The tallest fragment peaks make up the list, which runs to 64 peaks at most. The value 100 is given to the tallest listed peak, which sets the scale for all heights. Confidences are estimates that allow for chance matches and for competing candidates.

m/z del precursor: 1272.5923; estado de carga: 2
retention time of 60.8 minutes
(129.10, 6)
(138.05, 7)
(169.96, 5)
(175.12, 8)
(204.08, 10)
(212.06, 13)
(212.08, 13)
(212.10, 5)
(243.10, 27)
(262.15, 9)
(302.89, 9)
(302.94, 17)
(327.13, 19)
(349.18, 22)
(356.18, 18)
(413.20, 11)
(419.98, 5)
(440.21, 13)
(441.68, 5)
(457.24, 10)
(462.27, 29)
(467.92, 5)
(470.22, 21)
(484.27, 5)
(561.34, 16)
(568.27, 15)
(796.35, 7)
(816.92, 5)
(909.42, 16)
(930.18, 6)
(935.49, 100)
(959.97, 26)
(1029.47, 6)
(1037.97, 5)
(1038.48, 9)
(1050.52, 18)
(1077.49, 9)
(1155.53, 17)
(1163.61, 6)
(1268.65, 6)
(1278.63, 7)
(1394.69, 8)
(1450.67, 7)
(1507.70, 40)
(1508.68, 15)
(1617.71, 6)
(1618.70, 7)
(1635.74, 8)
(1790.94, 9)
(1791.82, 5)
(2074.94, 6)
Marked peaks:
mz,ion
935.49,y8
1507.70,y14
462.27,y4
243.10,b2
349.18,y3
470.22,b4
327.13,int NPD
356.18,b3
1050.52,y9
561.34,y5
909.42,b8
568.27,int PDNLQ
440.21,int DLNP
1038.48,y19^2 M+1
1077.49,b10-17
262.15,y2
1635.74,y15
175.12,y1
1450.67,y13
1278.63,y11
1618.70,y15-17
796.35,b7
2074.94,y19
1029.47,y19-17^2
1163.61,y10
1037.97,y19^2
212.10,int NP
Assignment: [Delta:H(2)C(2)]-TDLNPDNLQGGDDLDPNYVLSSR
Confidence: probable
Mods: an acetaldehyde adduct on the N-terminus
Precursor error: -3.0 ppm
Matched intensity: 67%
Cleavages seen: 16 of 22
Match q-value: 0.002
From protein: Creatine kinase B-type (CKB, P12277)
Location: 108-130

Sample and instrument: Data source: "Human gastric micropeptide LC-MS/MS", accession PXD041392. The sample was prepared from Homo sapiens. Enzyme: trypsin. The spectra come from Orbitrap Fusion Lumos, and fragmentation was by HCD.